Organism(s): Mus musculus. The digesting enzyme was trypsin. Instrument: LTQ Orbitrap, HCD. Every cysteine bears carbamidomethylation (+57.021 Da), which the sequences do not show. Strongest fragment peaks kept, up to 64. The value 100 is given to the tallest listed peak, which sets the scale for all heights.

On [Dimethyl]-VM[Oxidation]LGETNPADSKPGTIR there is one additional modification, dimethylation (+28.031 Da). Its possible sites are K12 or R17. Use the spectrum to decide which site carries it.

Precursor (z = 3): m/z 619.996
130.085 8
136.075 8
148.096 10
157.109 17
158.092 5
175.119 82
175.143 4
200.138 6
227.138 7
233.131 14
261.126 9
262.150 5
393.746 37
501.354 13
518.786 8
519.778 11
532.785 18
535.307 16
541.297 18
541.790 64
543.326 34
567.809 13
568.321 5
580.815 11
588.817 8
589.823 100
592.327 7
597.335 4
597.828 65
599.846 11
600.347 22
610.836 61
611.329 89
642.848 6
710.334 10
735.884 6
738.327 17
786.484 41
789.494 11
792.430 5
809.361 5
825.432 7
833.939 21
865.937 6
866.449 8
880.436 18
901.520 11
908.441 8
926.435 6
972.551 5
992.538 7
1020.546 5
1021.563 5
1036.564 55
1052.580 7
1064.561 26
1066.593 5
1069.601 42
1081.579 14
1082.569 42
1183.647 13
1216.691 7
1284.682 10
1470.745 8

A fit to y1 at 175.119 and y5 at 543.326 is obtained with K12 and not with R17. Site assignment: K12 ([Dimethyl]-VM[Oxidation]LGETNPADSK[Dimethyl]PGTIR).

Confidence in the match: 90%
Matched peaks: 175.12 y1 +R; 543.33 y5; 786.48 y7 +SK[Dimethyl]; 393.75 y7++; 901.52 y8 +D; 972.55 y9 +A; 1069.60 y10 +P; 535.31 y10++; 1183.65 y11 +N; 592.33 y11++; 1284.68 y12 +T; 642.85 y12++; 1470.75 y14 +GE; 735.88 y14++; 792.43 y15++ +L; 865.94 y16++ +M[Oxidation]; 157.11 y1-H2O; 158.09 y1-NH3; 1052.58 y10-NH3; 833.94 y16-CH4SO++